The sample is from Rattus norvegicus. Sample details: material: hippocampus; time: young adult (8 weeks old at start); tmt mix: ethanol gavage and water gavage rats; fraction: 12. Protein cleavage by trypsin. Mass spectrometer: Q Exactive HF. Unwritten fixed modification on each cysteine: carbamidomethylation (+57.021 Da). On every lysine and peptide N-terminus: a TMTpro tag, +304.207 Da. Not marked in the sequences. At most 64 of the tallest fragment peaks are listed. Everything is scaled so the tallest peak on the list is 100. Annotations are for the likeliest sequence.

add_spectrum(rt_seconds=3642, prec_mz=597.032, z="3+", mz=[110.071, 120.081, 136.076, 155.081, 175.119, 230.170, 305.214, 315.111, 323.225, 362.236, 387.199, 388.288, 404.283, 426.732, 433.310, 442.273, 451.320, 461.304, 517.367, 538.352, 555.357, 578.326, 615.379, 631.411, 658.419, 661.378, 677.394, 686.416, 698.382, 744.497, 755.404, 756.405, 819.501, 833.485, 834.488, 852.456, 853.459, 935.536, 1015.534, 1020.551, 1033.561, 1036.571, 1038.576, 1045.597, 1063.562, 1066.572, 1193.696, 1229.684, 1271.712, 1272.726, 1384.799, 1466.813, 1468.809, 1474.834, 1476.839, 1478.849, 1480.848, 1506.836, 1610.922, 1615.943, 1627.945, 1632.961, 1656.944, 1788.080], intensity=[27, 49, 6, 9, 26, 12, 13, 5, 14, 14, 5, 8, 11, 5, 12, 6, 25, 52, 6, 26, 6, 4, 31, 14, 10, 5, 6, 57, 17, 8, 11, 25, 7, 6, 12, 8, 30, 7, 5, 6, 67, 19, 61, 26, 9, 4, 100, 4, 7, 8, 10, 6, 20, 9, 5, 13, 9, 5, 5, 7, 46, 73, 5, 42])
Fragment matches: y1 (175.119) | y3 (387.199) | y4 (819.501) | y6 (1045.597) | y8 (1272.726) | b1 (404.283) | b2 (517.367) | b3 (631.411) | b4 (744.497) | whole tag (305.214)
Possible peptides:
1) VLNLPEKPDR, 0.90
PTMs: only the fixed ones | Intensity explained: 11% | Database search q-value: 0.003 | Protein: Kelch repeat and BTB domain containing 11 (Kbtbd11, D4A5J1) | Location: 618-627